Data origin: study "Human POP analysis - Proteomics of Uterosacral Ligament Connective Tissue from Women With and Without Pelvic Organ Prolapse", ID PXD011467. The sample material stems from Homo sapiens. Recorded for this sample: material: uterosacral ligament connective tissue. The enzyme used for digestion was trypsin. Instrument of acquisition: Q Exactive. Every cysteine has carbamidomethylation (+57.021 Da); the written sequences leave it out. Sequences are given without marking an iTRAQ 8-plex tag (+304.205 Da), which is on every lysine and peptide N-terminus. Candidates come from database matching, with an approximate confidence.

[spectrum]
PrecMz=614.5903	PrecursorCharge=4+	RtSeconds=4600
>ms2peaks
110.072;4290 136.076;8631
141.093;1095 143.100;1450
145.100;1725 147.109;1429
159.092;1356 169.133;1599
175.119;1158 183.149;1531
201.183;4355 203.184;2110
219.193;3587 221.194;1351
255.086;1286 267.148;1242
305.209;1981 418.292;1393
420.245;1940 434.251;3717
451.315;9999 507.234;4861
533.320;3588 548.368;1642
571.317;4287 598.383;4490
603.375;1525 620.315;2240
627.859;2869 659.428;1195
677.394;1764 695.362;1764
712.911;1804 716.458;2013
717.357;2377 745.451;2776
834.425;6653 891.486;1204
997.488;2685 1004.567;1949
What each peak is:
y1 175.119
y5 507.234
y6 620.315
b3 695.362
b5 891.486
b6 1004.567
b7++ 571.317
b8++ 627.859
b9++ 677.394
b10++ 712.911
imm H 110.072
intact tag 305.209
Best match: DFQPVLHLVALNSPLSGGMR
Conf.: high
PTMs: only the fixed ones
Formula: C103[13C]7H179N30[15N]O30S
Calculated monoisotopic mass: 2454.3360 Da
Precursor mass error: -1.6 ppm
Intensity explained: 28%
From protein: Collagen alpha-1(XVIII) chain (COL18A1, P39060)
Protein's organism: Homo sapiens
Precursor neutral mass: 2454.332 Da
Order not fixed by the main ion series: D1-Q3, P4-V5, L11-P14, S16-M19